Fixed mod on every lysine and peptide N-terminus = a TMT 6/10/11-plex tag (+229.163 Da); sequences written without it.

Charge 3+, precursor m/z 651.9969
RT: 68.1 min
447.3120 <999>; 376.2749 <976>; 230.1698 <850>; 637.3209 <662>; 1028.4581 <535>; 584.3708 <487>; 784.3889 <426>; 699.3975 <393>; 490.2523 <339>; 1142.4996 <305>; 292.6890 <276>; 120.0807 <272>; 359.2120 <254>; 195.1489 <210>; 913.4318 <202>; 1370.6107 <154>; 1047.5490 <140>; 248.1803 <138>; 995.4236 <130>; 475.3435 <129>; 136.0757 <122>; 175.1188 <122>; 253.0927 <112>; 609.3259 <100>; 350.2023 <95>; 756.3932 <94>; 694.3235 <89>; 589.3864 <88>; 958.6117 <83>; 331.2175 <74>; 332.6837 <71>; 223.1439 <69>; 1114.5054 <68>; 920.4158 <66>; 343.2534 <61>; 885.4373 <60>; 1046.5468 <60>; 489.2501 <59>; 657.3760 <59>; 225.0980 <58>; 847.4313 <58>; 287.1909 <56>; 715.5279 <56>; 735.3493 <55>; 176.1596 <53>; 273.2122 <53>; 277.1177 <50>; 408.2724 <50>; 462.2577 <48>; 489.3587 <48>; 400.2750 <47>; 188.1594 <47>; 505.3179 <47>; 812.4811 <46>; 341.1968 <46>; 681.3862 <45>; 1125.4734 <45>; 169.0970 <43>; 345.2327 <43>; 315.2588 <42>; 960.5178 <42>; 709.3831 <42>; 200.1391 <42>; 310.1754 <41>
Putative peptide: EMFFEDNIDHAK
Est. probability: 99%
PTMs: only the fixed ones
Chemical formula: C82[13C]8H134N18[15N]2O26S
Share of listed intensity explained: 76%
Backbone bonds with an ion: 11 of 11
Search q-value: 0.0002
Protein's organism: Drosophila melanogaster
Order taken from the database: none
Interpreted peaks: y2 at 447.3120, y1 at 376.2749, whole tag at 230.1698, b3 at 637.3209, b6 at 1028.4581, y3 at 584.3708, b4 at 784.3889, y4 at 699.3975, b2 at 490.2523, b7 at 1142.4996, y3^2 at 292.6890, immonium F at 120.0807, b1 at 359.2120, b5 at 913.4318, b9 at 1370.6107, internal-DH at 253.0927, a3 at 609.3259, y4^2 at 350.2023, a4 at 756.3932, a1 at 331.2175, a7 at 1114.5054, a5 at 885.4373, internal-DH-28 at 225.0980, internal-FE at 277.1177, a2 at 462.2577, y5 at 812.4811, y4-18^2 at 341.1968, y4-18 at 681.3862, b7-17 at 1125.4734

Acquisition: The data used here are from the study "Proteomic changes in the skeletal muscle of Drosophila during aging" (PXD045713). Organism(s): Drosophila melanogaster. Conditions of this sample: run type: fraction series; strain: w1118; material: thorax (skeletal muscle), male; mixed conditions: age 1 week and 8 weeks; fraction: 10. Digestion enzyme: trypsin. How were the spectra acquired? On Orbitrap Fusion, using HCD.